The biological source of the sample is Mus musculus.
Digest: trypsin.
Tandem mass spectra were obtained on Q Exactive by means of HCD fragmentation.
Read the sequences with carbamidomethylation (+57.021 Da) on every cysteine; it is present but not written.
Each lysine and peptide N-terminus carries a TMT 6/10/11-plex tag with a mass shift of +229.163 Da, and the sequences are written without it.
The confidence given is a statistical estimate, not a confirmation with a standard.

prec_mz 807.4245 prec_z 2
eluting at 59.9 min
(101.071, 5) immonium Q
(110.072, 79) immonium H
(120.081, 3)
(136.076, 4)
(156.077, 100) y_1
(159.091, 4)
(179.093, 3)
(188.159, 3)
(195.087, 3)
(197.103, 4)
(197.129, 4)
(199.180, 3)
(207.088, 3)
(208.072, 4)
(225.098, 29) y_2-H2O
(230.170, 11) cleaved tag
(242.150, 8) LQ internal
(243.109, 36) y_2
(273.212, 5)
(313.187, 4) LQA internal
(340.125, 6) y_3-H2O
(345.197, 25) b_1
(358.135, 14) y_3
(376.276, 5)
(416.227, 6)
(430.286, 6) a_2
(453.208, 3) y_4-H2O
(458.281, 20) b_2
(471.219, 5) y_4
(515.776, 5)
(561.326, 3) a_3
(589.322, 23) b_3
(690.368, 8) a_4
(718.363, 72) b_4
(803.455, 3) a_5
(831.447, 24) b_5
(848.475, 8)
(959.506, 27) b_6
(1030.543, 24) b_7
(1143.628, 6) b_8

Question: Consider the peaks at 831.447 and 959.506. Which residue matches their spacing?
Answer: Observed difference: 128.059. Matching residue: glutamine (Q). Residue mass: 128.059.

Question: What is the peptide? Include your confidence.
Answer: DLMELQALIDSH (secure, 99%)

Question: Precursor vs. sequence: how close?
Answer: The expected m/z is 807.4240, making the error +0.7 ppm.

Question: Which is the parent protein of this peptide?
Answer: Troponin T, fast skeletal muscle (Tnnt3, Q9QZ47), residues 81 to 92.